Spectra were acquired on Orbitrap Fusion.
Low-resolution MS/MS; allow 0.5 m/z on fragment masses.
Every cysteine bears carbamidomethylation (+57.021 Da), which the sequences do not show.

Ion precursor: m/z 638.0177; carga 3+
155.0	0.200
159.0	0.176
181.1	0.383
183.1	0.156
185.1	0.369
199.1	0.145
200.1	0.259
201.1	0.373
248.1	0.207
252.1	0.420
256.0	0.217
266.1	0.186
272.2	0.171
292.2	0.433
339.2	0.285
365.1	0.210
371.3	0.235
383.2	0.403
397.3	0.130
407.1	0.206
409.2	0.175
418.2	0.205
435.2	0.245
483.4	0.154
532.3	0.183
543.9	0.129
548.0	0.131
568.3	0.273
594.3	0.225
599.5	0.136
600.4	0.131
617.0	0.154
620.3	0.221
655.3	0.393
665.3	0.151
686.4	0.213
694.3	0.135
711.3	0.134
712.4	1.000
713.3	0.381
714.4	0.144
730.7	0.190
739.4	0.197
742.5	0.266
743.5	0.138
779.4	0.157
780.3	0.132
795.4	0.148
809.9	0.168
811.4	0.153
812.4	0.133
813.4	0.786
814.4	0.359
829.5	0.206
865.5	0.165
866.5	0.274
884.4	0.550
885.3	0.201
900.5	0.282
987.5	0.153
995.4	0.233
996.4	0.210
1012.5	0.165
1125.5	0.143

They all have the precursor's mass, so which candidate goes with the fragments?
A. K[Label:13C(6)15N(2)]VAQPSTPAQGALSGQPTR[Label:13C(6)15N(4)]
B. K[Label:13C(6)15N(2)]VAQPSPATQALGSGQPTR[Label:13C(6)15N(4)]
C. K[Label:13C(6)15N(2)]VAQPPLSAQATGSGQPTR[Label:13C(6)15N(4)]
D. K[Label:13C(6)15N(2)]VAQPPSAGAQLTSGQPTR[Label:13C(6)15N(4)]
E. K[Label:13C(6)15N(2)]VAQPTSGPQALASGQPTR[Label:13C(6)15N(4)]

C
Ion matches (b and y): 11 for A, 13 for B, 18 for C, 10 for D and 10 for E.

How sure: secure, 99%
Marked peaks: y1 = 185.1 | y3 = 383.2 | y5 = 568.3 | y6 = 655.3 | y7 = 712.4 | y8 = 813.4 | y9 = 884.4 | y10 = 1012.5 | y15++ = 739.4 | b4 = 435.2 | b5 = 532.3 | b7 = 742.5 | b8 = 829.5 | b9 = 900.5 | y7-H2O = 694.3 | y10-NH3 = 995.4 | b4-NH3 = 418.2 | y7 13C = 713.3 | b7 13C = 743.5 | y8 13C = 814.4 | y9 13C = 885.3